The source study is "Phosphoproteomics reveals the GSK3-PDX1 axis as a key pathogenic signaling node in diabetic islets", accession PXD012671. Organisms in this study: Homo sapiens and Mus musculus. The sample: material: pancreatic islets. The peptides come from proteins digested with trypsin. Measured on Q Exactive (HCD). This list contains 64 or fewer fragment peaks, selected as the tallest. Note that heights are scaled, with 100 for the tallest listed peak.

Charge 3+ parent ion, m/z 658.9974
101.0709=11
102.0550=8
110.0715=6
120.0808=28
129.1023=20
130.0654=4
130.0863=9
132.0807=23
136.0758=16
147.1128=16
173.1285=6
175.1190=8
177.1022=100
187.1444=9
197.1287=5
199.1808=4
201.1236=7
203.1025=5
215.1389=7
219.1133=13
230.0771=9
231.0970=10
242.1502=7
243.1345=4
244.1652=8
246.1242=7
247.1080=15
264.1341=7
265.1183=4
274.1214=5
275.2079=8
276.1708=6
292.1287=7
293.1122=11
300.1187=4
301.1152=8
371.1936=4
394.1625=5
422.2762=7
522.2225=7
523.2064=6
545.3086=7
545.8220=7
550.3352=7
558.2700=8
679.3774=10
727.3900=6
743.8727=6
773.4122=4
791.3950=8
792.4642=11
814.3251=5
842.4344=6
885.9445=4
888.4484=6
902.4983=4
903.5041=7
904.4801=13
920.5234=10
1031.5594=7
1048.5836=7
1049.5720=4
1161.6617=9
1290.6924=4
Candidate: [+57.0215]-FSTEYELQQLEQFKK
Est. probability: 0.85
Mods: carbamidomethylation on the N-terminus
Molecular formula: C90H135N21O29
Monoisotopic mass: 1973.9735 Da
Bonds covered: 13 of 14
From protein: Aminopeptidase N (ANPEP, P15144)
Precursor neutral mass: 1973.970 Da
Residues the ladder does not order: T3-E4
Assignments:
147.1128,y1
275.2079,y2
422.2762,y3
550.3352,y4
679.3774,y5
792.4642,y6
920.5234,y7
1048.5836,y8
1161.6617,y9
1290.6924,y10
727.3900,y11^2
842.4344,y13^2
885.9445,y14^2
292.1287,b2
522.2225,b4
814.3251,b6
129.1023,y1-H2O
130.0863,y1-NH3
903.5041,y7-NH3
1031.5594,y8-NH3
274.1214,b2-H2O
177.1022,a1
264.1341,a2
203.1025,TE-CO internal
215.1389,EL-CO internal
231.0970,TE internal
242.1502,LQ internal
243.1345,EL internal
265.1183,EY-CO internal
276.1708,FK internal
293.1122,EY internal
371.1936,ELQ internal
394.1625,TEY internal
523.2064,TEYE internal
101.0709,imm(Q)
102.0550,imm(E)
120.0808,imm(F)
136.0758,imm(Y)